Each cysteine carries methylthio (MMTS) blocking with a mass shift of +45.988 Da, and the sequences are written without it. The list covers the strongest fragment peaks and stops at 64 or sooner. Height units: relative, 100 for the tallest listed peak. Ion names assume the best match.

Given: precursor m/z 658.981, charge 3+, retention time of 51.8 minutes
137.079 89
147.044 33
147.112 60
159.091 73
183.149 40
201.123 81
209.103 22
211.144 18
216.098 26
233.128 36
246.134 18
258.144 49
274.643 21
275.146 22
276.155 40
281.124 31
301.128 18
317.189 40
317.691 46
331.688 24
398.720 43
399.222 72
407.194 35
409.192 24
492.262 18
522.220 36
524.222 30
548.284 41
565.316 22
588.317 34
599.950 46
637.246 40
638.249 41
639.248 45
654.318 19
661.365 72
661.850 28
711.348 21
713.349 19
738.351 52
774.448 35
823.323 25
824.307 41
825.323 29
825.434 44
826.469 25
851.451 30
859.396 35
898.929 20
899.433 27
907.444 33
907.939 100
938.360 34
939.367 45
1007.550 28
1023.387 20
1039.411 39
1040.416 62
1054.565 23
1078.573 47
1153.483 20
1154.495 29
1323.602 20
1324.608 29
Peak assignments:
mz,ion
147.112,y1
159.091,imm(W)
233.128,a2
258.144,y2-18
276.155,y2
407.194,y3
522.220,y4
637.246,y5
654.318,b5
711.348,b6
823.323,y6
Assignment: YPIE[Methyl]HGIITNWDDMEK
Confidence in the match: moderate, 80%
Measured neutral mass: 1973.921 Da

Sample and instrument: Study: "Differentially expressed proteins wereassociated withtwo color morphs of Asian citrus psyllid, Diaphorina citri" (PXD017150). The sample analysed here came from Diaphorina citri. The study compares protein profiles of blue and non-blue (gray and yellow) color morphs of the Asian citrus psyllid, which differ in flight capacity and in how efficiently they transmit the Huanglongbing-associated bacterium. It also asks how infection with that bacterium changes the abundance of immunity-related proteins in each morph. Proteins were cut into peptides with trypsin. The spectra were recorded on Q Exactive.